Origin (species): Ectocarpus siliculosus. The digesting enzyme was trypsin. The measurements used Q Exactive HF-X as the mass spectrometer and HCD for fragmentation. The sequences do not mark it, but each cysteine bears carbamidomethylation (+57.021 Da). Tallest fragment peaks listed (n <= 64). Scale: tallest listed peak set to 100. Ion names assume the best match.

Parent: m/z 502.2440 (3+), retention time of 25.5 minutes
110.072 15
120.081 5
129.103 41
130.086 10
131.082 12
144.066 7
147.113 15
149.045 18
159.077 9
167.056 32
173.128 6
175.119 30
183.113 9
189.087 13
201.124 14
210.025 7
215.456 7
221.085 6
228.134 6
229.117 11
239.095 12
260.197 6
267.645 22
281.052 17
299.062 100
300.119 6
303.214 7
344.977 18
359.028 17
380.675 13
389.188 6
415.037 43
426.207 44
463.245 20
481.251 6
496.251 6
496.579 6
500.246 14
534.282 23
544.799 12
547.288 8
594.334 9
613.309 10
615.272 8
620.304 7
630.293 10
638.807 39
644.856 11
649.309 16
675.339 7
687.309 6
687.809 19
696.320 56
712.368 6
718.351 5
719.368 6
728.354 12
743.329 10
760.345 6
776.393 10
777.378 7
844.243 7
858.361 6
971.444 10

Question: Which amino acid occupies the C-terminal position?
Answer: Arginine, R.

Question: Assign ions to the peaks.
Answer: y1 +R 175.119; y2 +K 303.214; y3 +C 463.245; y4 +A 534.282; y4++ 267.645; y5 +D 649.309; y6++ +Q 389.188; y10++ 638.807; y10+++ 426.207; y11++ +D 696.320; b2 +LD 229.117; b6 728.354; b8 +QD 971.444; y6-NH3 760.345; y6-NH3++ 380.675; y10-NH3++ 630.293; y11-H2O++ 687.309; y11-NH3++ 687.809; a2 201.124; int. DLRD 500.246

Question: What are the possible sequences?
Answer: LDLRDDQDACKR (prob. 99%)